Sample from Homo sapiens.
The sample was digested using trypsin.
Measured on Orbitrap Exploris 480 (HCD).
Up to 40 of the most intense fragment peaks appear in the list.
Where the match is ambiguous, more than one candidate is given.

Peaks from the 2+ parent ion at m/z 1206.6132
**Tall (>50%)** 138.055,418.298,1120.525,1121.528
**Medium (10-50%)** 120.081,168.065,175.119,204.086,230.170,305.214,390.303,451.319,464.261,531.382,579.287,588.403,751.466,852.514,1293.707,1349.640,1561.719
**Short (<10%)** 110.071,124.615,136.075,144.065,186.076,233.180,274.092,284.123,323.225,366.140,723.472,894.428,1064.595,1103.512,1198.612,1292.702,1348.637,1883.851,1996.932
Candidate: [TMTpro]-IIGYTPDLDPETVDDAFAR (secure)
Modifications: a TMTpro tag on the N-terminus
Backbone bonds with an ion: 11 of 18
From protein: 72 kDa type IV collagenase (MMP2, P08253)
Position in protein: 128-146
Precursor neutral mass: 2411.212 Da
Order not shown by the fragments: P6-D7, L8-D9, P10-E11, T12-D14, A16-A18
Fragment ions: 120.081 (immonium F) | 136.075 (immonium Y) | 175.119 (y1) | 305.214 (cleaved tag) | 390.303 (a1) | 418.298 (b1) | 464.261 (y4) | 531.382 (b2) | 579.287 (y5) | 588.403 (b3) | 723.472 (a4) | 751.466 (b4) | 852.514 (b5) | 894.428 (y8) | 1064.595 (b7) | 1120.525 (y10) | 1121.528 (y10 isotope) | 1292.702 (b9) | 1293.707 (b9 isotope) | 1348.637 (y12)